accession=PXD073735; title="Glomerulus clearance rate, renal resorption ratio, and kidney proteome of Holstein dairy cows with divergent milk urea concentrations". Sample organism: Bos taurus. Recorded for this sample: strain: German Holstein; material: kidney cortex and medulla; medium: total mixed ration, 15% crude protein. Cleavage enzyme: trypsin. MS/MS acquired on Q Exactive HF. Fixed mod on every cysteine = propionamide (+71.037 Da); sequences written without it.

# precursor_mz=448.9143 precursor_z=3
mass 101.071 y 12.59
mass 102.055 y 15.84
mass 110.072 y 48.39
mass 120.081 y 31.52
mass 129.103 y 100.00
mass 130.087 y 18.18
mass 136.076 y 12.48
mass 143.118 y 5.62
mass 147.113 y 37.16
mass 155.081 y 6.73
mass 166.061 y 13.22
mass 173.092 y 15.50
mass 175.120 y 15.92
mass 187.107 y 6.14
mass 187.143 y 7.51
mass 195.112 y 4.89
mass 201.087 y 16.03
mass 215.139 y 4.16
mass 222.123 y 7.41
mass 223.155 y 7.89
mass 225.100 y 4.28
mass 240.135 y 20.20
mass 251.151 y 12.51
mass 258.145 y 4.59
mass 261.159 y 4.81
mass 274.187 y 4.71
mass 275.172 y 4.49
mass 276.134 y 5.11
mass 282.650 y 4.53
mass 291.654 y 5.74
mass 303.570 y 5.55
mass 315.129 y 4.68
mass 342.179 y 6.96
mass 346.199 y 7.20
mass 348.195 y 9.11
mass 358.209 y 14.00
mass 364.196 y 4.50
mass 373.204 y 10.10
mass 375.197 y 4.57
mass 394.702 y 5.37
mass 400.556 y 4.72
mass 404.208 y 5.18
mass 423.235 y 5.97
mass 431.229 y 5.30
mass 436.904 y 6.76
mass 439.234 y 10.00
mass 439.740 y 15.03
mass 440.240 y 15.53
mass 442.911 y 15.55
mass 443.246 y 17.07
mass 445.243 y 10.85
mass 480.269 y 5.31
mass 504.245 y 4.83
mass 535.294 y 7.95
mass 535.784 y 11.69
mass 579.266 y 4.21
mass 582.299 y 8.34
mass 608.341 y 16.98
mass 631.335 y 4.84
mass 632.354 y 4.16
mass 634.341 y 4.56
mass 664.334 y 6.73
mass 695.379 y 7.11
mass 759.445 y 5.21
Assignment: EKQTIHSVFQK [firm, 99%]
Theoretical neutral mass: 1343.7197 Da | Precursor error: +1.0 ppm | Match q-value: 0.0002 | Observed mass: 1343.721 Da | Stretches of unproven order: E1-K2, T4-I5, V8-F9
Fragment matches: [(101.071, "Q immonium"), (102.055, "a1"), (110.072, "H immonium"), (120.081, "F immonium"), (129.103, "y1-H2O"), (130.087, "y1-NH3"), (147.113, "y1"), (240.135, "b2-H2O"), (258.145, "b2"), (261.159, "y4++"), (275.172, "y2"), (358.209, "a3"), (364.196, "y6-H2O++"), (373.204, "y6++"), (404.208, "b7-NH3++"), (439.234, "internal-TIHS"), (442.911, "precursor-H2O+++"), (443.246, "precursor-H2O+++ M+1"), (480.269, "y8++"), (535.294, "y9-H2O++"), (535.784, "b9++"), (608.341, "y5")]